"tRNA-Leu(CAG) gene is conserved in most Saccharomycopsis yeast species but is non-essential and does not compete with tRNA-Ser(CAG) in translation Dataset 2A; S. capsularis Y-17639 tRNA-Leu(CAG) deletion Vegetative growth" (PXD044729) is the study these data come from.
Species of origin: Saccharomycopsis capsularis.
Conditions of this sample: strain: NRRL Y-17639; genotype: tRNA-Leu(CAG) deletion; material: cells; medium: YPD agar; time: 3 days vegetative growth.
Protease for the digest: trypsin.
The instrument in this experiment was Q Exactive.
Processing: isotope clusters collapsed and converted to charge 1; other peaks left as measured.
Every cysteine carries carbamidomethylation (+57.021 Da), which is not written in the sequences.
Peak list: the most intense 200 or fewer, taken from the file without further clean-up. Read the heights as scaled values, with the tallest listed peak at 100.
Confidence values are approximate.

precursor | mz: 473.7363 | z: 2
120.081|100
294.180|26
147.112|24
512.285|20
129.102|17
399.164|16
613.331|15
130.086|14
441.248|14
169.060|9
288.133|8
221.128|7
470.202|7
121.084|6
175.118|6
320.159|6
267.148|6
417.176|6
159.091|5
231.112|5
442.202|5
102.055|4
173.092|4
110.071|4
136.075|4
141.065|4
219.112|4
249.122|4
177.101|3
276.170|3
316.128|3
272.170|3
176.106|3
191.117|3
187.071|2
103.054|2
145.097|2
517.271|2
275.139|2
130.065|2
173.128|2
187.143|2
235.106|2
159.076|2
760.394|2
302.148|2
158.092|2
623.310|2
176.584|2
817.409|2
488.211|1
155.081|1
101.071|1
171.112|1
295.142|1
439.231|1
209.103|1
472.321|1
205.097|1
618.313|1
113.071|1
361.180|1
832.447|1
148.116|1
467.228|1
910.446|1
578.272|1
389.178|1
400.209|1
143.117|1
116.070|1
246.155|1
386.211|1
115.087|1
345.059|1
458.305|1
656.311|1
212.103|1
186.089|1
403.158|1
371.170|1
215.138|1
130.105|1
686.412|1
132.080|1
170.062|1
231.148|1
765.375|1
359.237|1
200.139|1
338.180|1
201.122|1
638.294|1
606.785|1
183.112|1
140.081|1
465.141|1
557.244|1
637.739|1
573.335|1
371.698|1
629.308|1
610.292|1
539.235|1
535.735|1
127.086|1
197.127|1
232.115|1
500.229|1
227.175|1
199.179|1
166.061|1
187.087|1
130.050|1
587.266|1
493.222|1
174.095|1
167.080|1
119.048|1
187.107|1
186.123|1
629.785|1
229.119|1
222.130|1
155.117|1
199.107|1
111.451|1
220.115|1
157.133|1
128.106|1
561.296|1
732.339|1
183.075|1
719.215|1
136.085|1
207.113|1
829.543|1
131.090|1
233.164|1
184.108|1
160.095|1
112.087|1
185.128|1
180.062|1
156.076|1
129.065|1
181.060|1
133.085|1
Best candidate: EGFTAFFK - almost certain, 99%
PTMs: none
Chemical formula: C47H63N9O12
Intensity explained: 70%
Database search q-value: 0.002
Protein: Ggc1 protein (DASC09_060510, A0AAV5QUW7)
Precursor neutral mass: 945.458 Da
Termini: one end was not made by the enzyme
Assigned peaks:
* 102.055 = a1
* 120.081 = imm. F
* 121.084 = imm. F iso1
* 129.102 = y1-H2O
* 130.086 = y1-NH3
* 131.090 = y1-NH3 iso1
* 145.097 = int(TA-CO)
* 147.112 = y1
* 148.116 = y1 iso1
* 155.081 = int(TA-H2O)
* 159.076 = a2
* 169.060 = b2-H2O
* 170.062 = b2-H2O iso1
* 173.092 = int(TA)
* 174.095 = int(TA) iso1
* 177.101 = int(GF-CO)
* 187.071 = b2
* 191.117 = int(AF-CO)
* 205.097 = int(GF)
* 219.112 = int(AF)
* 220.115 = int(AF) iso1
* 221.128 = int(FT-CO)
* 222.130 = int(FT-CO) iso1
* 231.112 = int(FT-H2O)
* 232.115 = int(FT-H2O) iso1
* 249.122 = int(FT)
* 267.148 = int(FF-CO)
* 276.170 = y2-H2O
* 294.180 = y2
* 295.142 = int(FF)
* 302.148 = int(FTA-H2O)
* 316.128 = b3-H2O
* 320.159 = int(FTA)
* 371.698 = y6-H2O²⁺
* 400.209 = y7-H2O²⁺
* 417.176 = b4-H2O
* 441.248 = y3
* 467.228 = int(FTAF)
* 488.211 = b5-H2O
* 512.285 = y4
* 613.331 = y5
* 760.394 = y6